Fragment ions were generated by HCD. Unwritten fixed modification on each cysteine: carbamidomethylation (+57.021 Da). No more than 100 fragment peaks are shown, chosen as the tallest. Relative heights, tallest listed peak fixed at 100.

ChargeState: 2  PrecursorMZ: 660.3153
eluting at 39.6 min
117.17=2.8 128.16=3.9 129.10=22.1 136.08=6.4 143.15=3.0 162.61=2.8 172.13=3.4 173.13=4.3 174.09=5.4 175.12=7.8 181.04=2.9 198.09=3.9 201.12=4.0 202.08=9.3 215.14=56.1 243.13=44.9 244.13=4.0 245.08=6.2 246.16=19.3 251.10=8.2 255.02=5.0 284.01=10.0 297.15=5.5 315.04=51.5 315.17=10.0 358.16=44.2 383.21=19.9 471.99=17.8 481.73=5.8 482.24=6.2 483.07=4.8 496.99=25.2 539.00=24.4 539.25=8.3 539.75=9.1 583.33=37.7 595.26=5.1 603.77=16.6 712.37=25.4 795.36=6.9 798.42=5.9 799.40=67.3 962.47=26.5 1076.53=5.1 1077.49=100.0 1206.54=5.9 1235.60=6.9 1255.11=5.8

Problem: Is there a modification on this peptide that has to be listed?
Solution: Yes, record deamidation on Q6.

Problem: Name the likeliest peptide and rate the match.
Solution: LEDYSQ[Deamidated]SLHAR, very high, 99%

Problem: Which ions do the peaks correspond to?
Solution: imm Y 136.08, internal SL-CO 173.13, y1 175.12, internal SL 201.12, a2 215.14, b2 243.13, internal ED 245.08, y2 246.16, internal YS 251.10, b3 358.16, y3 383.21, y8²⁺ 481.73, y9²⁺ 539.25, y9²⁺ 13C 539.75, y5 583.33, y10-NH3²⁺ 595.26, y10²⁺ 603.77, y6 712.37, y7 799.40, y8 962.47, y9 1077.49, y10 1206.54